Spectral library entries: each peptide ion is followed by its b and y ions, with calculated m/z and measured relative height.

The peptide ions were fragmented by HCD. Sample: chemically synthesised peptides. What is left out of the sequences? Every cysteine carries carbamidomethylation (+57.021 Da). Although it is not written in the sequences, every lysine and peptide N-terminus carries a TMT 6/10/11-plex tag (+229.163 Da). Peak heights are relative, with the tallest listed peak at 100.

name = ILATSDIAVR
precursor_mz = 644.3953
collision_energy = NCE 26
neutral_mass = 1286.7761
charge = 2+
175.1190 : 28 "y1"
274.1874 : 2 "y2"
343.2543 : 38 "b1"
345.2245 : 3 "y3"
456.3383 : 18 "b2"
458.3085 : 100 "y4"
527.3754 : 9 "b3"
628.4232 : 5 "b4"
660.3675 : 5 "y6"
761.4152 : 10 "y7"
830.4821 : 100 "b6"
832.4523 : 20 "y8"
943.5662 : 10 "b7"
945.5364 : 48 "y9"
1014.6033 : 20 "b8"
1113.6716 : 18 "b9"

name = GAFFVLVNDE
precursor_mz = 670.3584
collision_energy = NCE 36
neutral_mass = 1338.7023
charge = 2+
148.0604 : 6 "y1"
263.0874 : 15 "y2"
358.2288 : 6 "b2"
377.1303 : 8 "y3"
476.1987 : 2 "y4"
505.2972 : 19 "b3"
652.3656 : 67 "b4"
751.4340 : 100 "b5"
864.5181 : 55 "b6"
963.5865 : 8 "b7"
1077.6294 : 2 "b8"

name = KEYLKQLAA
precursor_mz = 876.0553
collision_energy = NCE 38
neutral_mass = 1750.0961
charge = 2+
496.8127 : 1 "b4 2+"
587.4281 : 24 "b1"
675.4417 : 53 "b5 2+"
716.4707 : 23 "b2"
739.4709 : 100 "b6 2+"
759.4926 : 17 "y5"
796.0129 : 72 "b7 2+"
831.5315 : 46 "b8 2+"
872.5767 : 5 "y6"
879.5340 : 17 "b3"
992.6181 : 16 "b4"
1035.6400 : 11 "y7"
1164.6826 : 11 "y8"

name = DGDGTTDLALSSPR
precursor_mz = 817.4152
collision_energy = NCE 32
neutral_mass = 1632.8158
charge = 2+
175.1190 : 10 "y1"
272.1717 : 16 "y2"
345.1971 : 37 "b1"
359.2037 : 8 "y3"
402.2186 : 5 "b2"
446.2358 : 9 "y4"
517.2455 : 99 "b3"
559.3198 : 6 "y5"
574.2670 : 6 "b4"
630.3569 : 9 "y6"
675.3147 : 10 "b5"
743.4410 : 96 "y7"
776.3624 : 5 "b6"
858.4680 : 7 "y8"
891.3893 : 100 "b7"
959.5156 : 8 "y9"
1004.4734 : 17 "b8"
1060.5634 : 4 "y10"
1075.5105 : 35 "b9"
1117.5848 : 78 "y11"
1188.5946 : 18 "b10"
1232.6117 : 4 "y12"
1275.6266 : 9 "b11"
1289.6332 : 34 "y13"
1362.6586 : 8 "b12"
1459.7114 : 5 "b13"

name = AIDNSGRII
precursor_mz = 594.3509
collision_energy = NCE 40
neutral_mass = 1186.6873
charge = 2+
132.1019 : 7 "y1"
245.1860 : 14 "y2"
301.2073 : 47 "b1"
401.2871 : 4 "y3"
414.2914 : 29 "b2"
472.2616 : 94 "b7 2+"
528.8036 : 8 "b8 2+"
529.3184 : 100 "b3"
545.3406 : 10 "y5"
643.3613 : 26 "b4"
659.3835 : 93 "y6"
730.3933 : 16 "b5"
774.4105 : 21 "y7"
787.4147 : 19 "b6"
887.4945 : 18 "y8"